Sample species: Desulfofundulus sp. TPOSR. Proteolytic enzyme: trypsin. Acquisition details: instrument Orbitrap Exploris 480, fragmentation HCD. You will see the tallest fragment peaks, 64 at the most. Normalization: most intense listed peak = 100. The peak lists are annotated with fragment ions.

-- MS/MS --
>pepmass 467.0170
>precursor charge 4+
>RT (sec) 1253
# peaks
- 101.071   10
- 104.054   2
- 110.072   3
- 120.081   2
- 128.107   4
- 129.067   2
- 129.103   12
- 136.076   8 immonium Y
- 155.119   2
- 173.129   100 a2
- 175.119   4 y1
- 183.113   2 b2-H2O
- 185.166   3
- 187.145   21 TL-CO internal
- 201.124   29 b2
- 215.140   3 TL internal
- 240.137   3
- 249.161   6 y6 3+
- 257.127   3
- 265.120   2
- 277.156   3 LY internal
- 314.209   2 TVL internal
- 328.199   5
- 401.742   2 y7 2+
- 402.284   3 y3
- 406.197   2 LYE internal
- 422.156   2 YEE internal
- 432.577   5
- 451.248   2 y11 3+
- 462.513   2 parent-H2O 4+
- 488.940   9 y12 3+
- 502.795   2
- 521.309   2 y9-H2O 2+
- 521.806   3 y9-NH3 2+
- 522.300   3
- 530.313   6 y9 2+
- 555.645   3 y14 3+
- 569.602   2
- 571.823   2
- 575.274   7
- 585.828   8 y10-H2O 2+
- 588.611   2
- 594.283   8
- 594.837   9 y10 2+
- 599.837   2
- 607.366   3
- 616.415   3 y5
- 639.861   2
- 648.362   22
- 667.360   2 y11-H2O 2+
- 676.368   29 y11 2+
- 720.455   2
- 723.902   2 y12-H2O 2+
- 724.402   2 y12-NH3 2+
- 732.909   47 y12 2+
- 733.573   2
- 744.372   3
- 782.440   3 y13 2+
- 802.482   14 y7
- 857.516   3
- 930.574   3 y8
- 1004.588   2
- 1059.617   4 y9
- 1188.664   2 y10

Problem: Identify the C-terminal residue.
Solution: Arginine, R.

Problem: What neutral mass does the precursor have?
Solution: First m/z − 1.00728, then × 4: 1864.039 Da.

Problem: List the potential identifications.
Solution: TVTVLYEEKGETLKVR
Confidence in the match: very high, 99%
Other candidates: none close